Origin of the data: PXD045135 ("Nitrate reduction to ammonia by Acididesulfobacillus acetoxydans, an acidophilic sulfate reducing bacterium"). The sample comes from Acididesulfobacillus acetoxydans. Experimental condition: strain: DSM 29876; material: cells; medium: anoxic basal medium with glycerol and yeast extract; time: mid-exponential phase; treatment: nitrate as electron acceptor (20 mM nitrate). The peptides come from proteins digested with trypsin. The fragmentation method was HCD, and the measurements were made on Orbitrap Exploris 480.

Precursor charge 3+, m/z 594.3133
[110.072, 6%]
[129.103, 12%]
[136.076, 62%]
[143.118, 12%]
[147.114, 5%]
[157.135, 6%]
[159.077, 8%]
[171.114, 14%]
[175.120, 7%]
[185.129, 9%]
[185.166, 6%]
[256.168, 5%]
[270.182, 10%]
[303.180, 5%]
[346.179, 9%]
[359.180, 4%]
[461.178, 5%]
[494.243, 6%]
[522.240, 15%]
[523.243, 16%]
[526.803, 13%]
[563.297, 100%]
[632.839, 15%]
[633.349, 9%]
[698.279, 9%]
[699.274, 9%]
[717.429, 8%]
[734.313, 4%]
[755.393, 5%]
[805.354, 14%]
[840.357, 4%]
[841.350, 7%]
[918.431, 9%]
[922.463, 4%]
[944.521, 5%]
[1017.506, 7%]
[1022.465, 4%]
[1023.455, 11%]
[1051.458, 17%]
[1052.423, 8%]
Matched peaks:
y1 +K: 147.114
y6: 717.429
y9^2+ +PTH: 526.803
y11^2+ +PD: 632.839
y14^2+ +SSA: 755.393
b2 +TG: 159.077
y1-H2O: 129.103
imm(H): 110.072
Best match: TGLSSAPDPTHPFVVQK, probability 90%
Modifications: none; Molecular formula: C80H125N21O25; Theoretical neutral mass: 1779.9155 Da; Error: +1.4 ppm; Intensity explained: 15%; Bonds covered: 6 of 16; Protein match: Uncharacterized protein (DEACI_2483, A0A8S0WPB7); Position in protein: 71-87; Species: Acididesulfobacillus acetoxydans; Observed mass: 1779.918 Da; Stretches of unproven order: T1-G2, S4-A6, P7-D8, P9-H11, P12-Q16